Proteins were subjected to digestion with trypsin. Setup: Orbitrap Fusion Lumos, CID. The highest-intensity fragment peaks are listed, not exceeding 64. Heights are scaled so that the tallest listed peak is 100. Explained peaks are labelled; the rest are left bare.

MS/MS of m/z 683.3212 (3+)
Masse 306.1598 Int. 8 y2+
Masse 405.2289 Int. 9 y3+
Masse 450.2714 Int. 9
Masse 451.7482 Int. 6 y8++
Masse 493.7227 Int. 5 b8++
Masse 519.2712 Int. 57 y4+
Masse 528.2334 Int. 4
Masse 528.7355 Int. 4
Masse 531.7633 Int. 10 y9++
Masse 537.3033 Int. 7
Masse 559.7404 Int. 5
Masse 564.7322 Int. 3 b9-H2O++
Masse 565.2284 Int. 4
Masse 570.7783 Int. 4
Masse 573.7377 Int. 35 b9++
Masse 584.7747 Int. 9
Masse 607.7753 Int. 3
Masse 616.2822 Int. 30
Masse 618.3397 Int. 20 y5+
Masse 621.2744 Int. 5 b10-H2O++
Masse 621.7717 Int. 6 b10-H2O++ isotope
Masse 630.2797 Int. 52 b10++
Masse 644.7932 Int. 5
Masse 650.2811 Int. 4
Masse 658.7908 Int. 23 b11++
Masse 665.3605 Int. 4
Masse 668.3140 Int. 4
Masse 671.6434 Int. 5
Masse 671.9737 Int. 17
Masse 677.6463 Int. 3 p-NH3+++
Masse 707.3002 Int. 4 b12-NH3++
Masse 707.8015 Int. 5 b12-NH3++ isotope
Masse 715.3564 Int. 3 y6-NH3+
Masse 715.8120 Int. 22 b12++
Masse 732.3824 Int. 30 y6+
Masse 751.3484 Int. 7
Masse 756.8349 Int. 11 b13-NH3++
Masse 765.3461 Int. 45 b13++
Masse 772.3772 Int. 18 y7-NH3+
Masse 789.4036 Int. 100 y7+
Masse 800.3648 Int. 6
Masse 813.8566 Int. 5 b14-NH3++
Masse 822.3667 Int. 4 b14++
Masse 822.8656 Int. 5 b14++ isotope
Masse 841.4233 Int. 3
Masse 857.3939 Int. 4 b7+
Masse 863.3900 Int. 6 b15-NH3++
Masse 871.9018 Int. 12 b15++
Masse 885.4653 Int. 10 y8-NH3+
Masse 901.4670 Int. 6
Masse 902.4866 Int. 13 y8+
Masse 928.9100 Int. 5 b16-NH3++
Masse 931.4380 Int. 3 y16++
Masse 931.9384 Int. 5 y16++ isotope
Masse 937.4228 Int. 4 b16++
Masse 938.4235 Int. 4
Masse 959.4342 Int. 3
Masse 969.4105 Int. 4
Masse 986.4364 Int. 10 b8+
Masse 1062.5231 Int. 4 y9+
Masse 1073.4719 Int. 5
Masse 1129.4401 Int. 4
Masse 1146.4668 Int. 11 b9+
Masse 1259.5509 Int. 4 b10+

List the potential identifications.
WGIDHTFEC(cam)IGNVNVMR, near certain, 99%